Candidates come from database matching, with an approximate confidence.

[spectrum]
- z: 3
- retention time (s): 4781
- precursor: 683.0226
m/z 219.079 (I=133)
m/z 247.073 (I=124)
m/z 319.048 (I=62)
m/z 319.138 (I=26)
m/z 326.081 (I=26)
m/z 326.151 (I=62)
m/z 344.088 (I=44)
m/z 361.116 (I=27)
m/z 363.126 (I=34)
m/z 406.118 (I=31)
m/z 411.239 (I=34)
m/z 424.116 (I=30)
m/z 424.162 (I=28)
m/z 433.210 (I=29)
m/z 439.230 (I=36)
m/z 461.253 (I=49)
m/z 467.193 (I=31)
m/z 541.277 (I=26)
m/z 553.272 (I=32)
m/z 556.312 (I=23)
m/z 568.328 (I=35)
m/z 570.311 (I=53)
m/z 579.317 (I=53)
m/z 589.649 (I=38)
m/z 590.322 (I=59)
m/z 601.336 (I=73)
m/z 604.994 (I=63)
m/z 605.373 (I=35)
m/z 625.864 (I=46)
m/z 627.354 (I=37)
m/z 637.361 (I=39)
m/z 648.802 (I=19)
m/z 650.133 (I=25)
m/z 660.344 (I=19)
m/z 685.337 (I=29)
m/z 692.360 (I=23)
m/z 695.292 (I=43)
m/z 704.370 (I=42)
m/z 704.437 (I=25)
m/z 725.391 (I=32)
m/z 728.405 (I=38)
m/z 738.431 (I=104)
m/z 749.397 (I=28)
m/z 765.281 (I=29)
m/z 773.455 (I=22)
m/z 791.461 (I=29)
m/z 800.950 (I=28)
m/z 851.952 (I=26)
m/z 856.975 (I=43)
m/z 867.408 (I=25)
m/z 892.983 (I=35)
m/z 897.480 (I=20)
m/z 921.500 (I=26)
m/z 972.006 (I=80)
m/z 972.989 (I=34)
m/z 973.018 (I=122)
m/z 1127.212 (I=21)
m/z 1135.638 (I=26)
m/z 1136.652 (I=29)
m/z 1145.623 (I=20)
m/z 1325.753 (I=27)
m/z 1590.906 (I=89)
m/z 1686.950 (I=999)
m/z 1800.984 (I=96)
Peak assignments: 921.50 -> y8 | 461.25 -> y8^2+ | 1135.64 -> y10 | 568.33 -> y10^2+ | 738.43 -> y13^2+ | 1686.95 -> y15 | 1800.98 -> y16 | 247.07 -> b2 | 361.12 -> b3 | 773.46 -> y7-NH3 | 344.09 -> b3-NH3 | 219.08 -> a2 | 433.21 -> int. TLMS | 439.23 -> int. PNNI
ID: DMNPNNIITLMSVLKESK (0.90)
Modifications: none
Formula: C87H151N23O29S2
Theoretical neutral mass: 2046.0489 Da
Matched intensity: 48%
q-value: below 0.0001
Protein match: DUF4252 domain-containing protein (SAMN05444388_10378, A0A1M5KH81)
Species: Flavobacterium johnsoniae
Measured neutral mass: 2046.046 Da

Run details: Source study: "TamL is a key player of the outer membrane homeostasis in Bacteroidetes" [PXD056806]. The sample originates from Flavobacterium johnsoniae. Experimental condition: medium: CYE medium. Protease used: trypsin. The instrument used was timsTOF Pro.